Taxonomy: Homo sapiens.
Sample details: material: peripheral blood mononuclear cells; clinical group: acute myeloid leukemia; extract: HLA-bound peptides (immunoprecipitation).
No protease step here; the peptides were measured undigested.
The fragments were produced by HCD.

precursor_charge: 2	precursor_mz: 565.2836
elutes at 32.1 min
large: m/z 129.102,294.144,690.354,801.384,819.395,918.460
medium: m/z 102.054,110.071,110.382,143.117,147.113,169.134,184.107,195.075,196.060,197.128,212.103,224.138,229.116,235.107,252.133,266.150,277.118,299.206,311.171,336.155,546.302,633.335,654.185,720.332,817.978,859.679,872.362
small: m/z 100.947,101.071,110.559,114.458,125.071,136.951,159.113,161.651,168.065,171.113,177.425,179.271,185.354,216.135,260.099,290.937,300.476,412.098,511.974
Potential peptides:
- NPVEGSSGRQV (confident)
Mods: none
Calculated monoisotopic mass: 1128.5523 Da
Matched intensity: 60%
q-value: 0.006
Precursor neutral mass: 1128.553 Da
Order not shown by the fragments: N1-P2, S7-V11
Peak labels: 101.071 is Q immonium, 102.054 is E immonium, 169.134 is PV-CO internal, 184.107 is a2, 195.075 is b2-NH3, 197.128 is PV internal, 212.103 is b2, 229.116 is y2-NH3, 294.144 is b3-NH3, 311.171 is b3, 546.302 is y5, 633.335 is y6, 690.354 is y7, 801.384 is y8-H2O, 819.395 is y8, 918.460 is y9